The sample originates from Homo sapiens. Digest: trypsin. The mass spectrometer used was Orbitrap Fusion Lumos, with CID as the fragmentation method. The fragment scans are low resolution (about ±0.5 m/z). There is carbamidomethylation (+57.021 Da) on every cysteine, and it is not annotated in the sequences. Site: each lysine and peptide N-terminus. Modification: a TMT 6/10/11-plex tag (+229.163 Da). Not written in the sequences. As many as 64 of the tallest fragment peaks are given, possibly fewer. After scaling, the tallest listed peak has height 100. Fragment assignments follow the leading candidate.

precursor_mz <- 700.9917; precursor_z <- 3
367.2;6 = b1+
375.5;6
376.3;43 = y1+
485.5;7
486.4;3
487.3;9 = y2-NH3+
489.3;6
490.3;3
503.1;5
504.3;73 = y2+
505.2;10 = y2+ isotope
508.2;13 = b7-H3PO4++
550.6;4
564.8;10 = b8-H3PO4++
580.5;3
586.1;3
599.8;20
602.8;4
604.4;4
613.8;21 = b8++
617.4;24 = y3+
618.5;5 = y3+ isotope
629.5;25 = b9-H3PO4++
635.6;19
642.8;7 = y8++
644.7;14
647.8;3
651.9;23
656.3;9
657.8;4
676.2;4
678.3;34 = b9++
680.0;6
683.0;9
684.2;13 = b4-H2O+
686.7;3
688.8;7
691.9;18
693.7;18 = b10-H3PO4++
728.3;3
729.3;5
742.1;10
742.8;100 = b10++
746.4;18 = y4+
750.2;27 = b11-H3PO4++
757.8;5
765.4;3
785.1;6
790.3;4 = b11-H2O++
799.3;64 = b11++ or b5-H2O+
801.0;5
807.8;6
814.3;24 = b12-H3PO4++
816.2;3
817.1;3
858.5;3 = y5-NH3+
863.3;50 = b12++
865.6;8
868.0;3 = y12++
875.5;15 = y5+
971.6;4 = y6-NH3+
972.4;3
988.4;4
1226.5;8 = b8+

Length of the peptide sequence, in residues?
Length: 13 residues.

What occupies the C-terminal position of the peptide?
Lysine (K).

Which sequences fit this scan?
HPAS(ph)DS(ph)EIEELQK
Reliability: firm

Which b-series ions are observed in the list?
b1, b8, b9, b10 and b12.